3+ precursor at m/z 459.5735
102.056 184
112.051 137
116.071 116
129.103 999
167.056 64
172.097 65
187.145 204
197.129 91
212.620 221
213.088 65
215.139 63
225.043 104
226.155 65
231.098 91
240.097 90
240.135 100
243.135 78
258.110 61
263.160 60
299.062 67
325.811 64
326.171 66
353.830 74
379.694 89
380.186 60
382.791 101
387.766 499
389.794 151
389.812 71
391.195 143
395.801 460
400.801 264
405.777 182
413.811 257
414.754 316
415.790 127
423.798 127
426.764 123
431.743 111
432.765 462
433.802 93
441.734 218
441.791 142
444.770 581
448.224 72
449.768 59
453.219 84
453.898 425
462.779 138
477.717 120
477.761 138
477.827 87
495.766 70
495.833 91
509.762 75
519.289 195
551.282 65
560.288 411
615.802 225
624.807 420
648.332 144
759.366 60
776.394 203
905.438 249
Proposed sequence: KETIEQEKRSE
Est. probability: 0.99
PTMs: none
Theoretical neutral mass: 1375.6943 Da
Cleavages seen: 8 of 10
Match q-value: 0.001
Protein match: Thymosin beta-10 (TMSB10, P63313)
Position in protein: 32-42
Peak identities:
102.056 184 imm(E)
112.051 137 n/a
116.071 116 n/a
129.103 999 n/a
167.056 64 n/a
172.097 65 n/a
187.145 204 n/a
197.129 91 n/a
212.620 221 n/a
213.088 65 n/a
215.139 63 n/a
225.043 104 n/a
226.155 65 n/a
231.098 91 n/a
240.097 90 n/a
240.135 100 b2-18
243.135 78 n/a
258.110 61 n/a
263.160 60 n/a
299.062 67 n/a
325.811 64 n/a
326.171 66 n/a
353.830 74 n/a
379.694 89 y6-18^2
380.186 60 y6-17^2
382.791 101 n/a
387.766 499 n/a
389.794 151 n/a
389.812 71 n/a
391.195 143 y3
395.801 460 n/a
400.801 264 n/a
405.777 182 n/a
413.811 257 n/a
414.754 316 n/a
415.790 127 n/a
423.798 127 n/a
426.764 123 n/a
431.743 111 n/a
432.765 462 n/a
433.802 93 n/a
441.734 218 n/a
441.791 142 n/a
444.770 581 n/a
448.224 72 n/a
449.768 59 n/a
453.219 84 y7^2
453.898 425 precursor-17^3
462.779 138 n/a
477.717 120 n/a
477.761 138 n/a
477.827 87 n/a
495.766 70 n/a
495.833 91 n/a
509.762 75 y8^2
519.289 195 y4
551.282 65 y9-18^2
560.288 411 y9^2
615.802 225 y10-18^2
624.807 420 y10^2
648.332 144 y5
759.366 60 y6-17
776.394 203 y6
905.438 249 y7

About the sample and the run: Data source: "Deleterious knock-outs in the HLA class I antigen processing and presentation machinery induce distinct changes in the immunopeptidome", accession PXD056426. The sample was sourced from Homo sapiens. The analysis was done without digesting the sample with a protease. Instrument: Q Exactive HF (fragmentation by HCD).